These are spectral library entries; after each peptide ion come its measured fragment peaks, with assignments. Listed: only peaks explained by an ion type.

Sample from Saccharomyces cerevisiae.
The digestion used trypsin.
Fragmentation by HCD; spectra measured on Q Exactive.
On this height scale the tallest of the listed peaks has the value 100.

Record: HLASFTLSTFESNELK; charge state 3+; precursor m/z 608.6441
(129.102 | 14) [y1-H2O]
(147.112 | 36) [y1]
(221.128 | 17) [internal-FT-CO]
(223.155 | 14) [a2]
(244.093 | 9) [internal-NE]
(249.122 | 18) [internal-FT]
(251.150 | 47) [b2]
(260.196 | 27) [y2]
(277.117 | 11) [internal-FE]
(320.165 | 17) [b6-H2O²⁺]
(329.175 | 9) [b6²⁺]
(389.237 | 9) [y3]
(409.217 | 18) [b4]
(420.226 | 13) [b8-H2O²⁺]
(503.281 | 10) [y4]
(556.286 | 32) [b5]
(590.315 | 71) [y5]
(629.344 | 13) [a6]
(639.323 | 85) [b6-H2O]
(657.335 | 100) [b6]
(719.358 | 63) [y6]
(752.412 | 10) [b7-H2O]
(839.437 | 12) [b8-H2O]
(866.420 | 86) [y7]
(967.468 | 35) [y8]
(1054.506 | 45) [y9]
Confidence in the match: very strong